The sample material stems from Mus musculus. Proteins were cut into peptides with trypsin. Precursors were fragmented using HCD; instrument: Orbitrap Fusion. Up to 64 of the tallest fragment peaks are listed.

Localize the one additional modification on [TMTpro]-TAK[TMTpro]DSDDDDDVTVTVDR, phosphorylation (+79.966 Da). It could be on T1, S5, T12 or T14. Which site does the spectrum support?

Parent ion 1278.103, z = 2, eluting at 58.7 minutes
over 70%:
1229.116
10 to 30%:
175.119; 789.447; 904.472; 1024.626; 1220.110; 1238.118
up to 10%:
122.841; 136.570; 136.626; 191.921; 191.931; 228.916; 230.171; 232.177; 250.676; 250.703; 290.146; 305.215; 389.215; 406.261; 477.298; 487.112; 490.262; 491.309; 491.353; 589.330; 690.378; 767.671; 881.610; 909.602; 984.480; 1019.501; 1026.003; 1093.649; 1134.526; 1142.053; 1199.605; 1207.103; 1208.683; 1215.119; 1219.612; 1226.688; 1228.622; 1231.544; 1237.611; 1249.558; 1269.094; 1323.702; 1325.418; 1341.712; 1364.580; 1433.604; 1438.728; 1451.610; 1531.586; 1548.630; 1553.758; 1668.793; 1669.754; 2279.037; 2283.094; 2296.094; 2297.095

Placement on S5 fits b1 at 406.261, b3 at 909.602 and b4 at 1024.626; placement on T1 does not. The site that agrees with y7 at 789.447, y8 at 904.472 and y10 at 1134.526 is S5 and not T12. What is seen for y7 at 789.447, y8 at 904.472 and y10 at 1134.526 fits S5 and does not fit T14. The site of modification is S5; the peptide is [TMTpro]-TAK[TMTpro]DS[Phospho]DDDDDVTVTVDR.

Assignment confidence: 0.99
Peak identities: y1 175.119, y2 290.146, tag ion 305.215, y3 389.215, b1 406.261, b2 477.298, y4 490.262, y5 589.330, y6 690.378, y7 789.447, a3 881.610, y8 904.472, b3 909.602, b13-H3PO4²⁺ 984.480, y9 1019.501, b4 1024.626, b5-H3PO4 1093.649, y10 1134.526, b16-H3PO4²⁺ 1142.053, b6-H3PO4 1208.683, parent-H3PO4²⁺ 1229.116, y11-H2O 1231.544, y11 1249.558, parent-H2O²⁺ 1269.094, b7-H3PO4 1323.702, y12 1364.580, y13-H3PO4 1433.604, b8-H3PO4 1438.728, y13 1531.586, y14-H3PO4 1548.630, b9-H3PO4 1553.758, b10-H3PO4 1668.793, b16-H3PO4 2283.094